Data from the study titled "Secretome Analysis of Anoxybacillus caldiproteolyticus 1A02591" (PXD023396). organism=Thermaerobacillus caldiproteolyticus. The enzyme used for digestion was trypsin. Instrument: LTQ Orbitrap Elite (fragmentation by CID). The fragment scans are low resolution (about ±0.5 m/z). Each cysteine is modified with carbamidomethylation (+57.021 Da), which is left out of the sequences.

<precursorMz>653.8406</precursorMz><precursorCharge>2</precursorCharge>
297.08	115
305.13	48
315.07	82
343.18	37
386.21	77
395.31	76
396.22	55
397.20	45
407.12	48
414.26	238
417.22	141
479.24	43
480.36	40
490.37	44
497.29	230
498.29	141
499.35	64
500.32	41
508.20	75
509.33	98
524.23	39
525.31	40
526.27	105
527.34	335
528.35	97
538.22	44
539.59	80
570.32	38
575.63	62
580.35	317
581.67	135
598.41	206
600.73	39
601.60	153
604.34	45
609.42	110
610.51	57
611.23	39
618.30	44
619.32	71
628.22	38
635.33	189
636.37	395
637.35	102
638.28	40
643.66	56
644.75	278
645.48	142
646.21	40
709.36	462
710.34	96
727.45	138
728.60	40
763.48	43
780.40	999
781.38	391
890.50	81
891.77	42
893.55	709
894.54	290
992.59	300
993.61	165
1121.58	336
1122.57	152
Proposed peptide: GKEVIAEYNQR, 99%
Modifications: none | Calculated mass: 1305.6677 Da | Intensity explained: 66% | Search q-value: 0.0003 | Protein match: Iron complex transport system substrate-binding protein (HNR31_001983, A0A7V9Z6Y2) | Organism: Thermaerobacillus caldiproteolyticus | Observed mass: 1305.667 Da | Order not shown by the fragments: G1-K2, N9-R11
What each peak is:
297.08	115 = b3-H2O
305.13	48 = unknown
315.07	82 = b3
343.18	37 = unknown
386.21	77 = a4
395.31	76 = unknown
396.22	55 = unknown
397.20	45 = unknown
407.12	48 = unknown
414.26	238 = b4
417.22	141 = y3
479.24	43 = unknown
480.36	40 = unknown
490.37	44 = unknown
497.29	230 = unknown
498.29	141 = unknown
499.35	64 = unknown
500.32	41 = unknown
508.20	75 = unknown
509.33	98 = b5-H2O
524.23	39 = unknown
525.31	40 = unknown
526.27	105 = unknown
527.34	335 = b5
528.35	97 = b5+i
538.22	44 = unknown
539.59	80 = unknown
570.32	38 = unknown
575.63	62 = unknown
580.35	317 = y4
581.67	135 = unknown
598.41	206 = b6
600.73	39 = unknown
601.60	153 = unknown
604.34	45 = unknown
609.42	110 = unknown
610.51	57 = unknown
611.23	39 = unknown
618.30	44 = unknown
619.32	71 = unknown
628.22	38 = unknown
635.33	189 = unknown
636.37	395 = unknown
637.35	102 = unknown
638.28	40 = unknown
643.66	56 = unknown
644.75	278 = precursor-H2O^2
645.48	142 = unknown
646.21	40 = unknown
709.36	462 = y5
710.34	96 = y5+i
727.45	138 = b7
728.60	40 = b7+i
763.48	43 = unknown
780.40	999 = y6
781.38	391 = y6+i
890.50	81 = b8
891.77	42 = unknown
893.55	709 = y7
894.54	290 = y7+i
992.59	300 = y8
993.61	165 = y8+i
1121.58	336 = y9
1122.57	152 = y9+i